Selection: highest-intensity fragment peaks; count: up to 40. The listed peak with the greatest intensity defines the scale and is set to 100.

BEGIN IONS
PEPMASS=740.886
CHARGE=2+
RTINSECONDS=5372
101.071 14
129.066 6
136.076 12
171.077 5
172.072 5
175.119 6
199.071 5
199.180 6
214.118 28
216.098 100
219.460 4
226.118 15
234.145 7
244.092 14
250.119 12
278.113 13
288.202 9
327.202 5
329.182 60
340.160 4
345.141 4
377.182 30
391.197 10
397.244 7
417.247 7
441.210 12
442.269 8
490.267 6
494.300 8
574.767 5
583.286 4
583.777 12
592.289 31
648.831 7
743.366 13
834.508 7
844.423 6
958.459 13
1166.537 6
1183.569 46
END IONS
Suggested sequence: [Carbamidomethyl]-ADTSSQGALVFLSK (speculative)
Neutral mass: 1479.757 Da
Explained peaks: a2 (216.098), b2 (244.092), a1 (101.071), y4 (494.300), y2 (234.145), y8 (834.508), b1 (129.066), b3 (345.141)

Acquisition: The sample derives from Homo sapiens. The study maps RNA-binding proteins (the RBPome) of primary T helper cells by UV crosslinking followed by oligo-dT RNA interactome capture and orthogonal organic phase separation. This human RNA interactome capture subset compares UV-crosslinked with non-crosslinked CD4+ T cell blasts cultured under TH0 conditions from separate donors, plus one induced regulatory T cell sample. Sample conditions: material: CD4+ T helper cells (TH0 culture); treatment: UV crosslinking; extract: oligo-dT RNA interactome capture eluate, RNase treated. The protease here was trypsin. For these measurements the instrument was Q Exactive HF and fragmentation was done by HCD.